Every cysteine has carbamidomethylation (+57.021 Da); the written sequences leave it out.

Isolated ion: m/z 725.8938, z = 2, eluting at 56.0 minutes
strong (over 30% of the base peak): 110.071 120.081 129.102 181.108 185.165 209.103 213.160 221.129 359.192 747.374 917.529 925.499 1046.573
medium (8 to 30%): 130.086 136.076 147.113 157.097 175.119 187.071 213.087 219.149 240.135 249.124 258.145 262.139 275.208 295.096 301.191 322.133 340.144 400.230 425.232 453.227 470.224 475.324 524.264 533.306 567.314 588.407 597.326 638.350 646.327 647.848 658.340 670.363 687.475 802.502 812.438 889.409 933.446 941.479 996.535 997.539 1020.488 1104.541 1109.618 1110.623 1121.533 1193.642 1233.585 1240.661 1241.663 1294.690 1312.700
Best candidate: GVTFEDDVLTVKK
ID confidence: 99%
Mods: none | Calculated mass: 1449.7715 Da | Precursor mass error: +1.1 ppm | Share of listed intensity explained: 32% | Bonds covered: 10 of 12 | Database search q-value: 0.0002 | Observed mass: 1449.773 Da | Termini: one end was not made by the enzyme | Order not shown by the fragments: G1-V2, T10-V11
Fragment matches: 120.08 F immonium, 129.10 a2, 130.09 y1-NH3, 147.11 y1, 157.10 b2, 240.14 b3-H2O, 258.15 b3, 275.21 y2, 475.32 y4, 588.41 y5, 597.33 y10(2+), 647.85 y11(2+), 687.48 y6, 802.50 y7, 917.53 y8, 1046.57 y9, 1193.64 y10, 1294.69 y11

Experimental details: Cleavage enzyme: trypsin. Mass spectrometer: Orbitrap Exploris 480. Fragmentation method: HCD.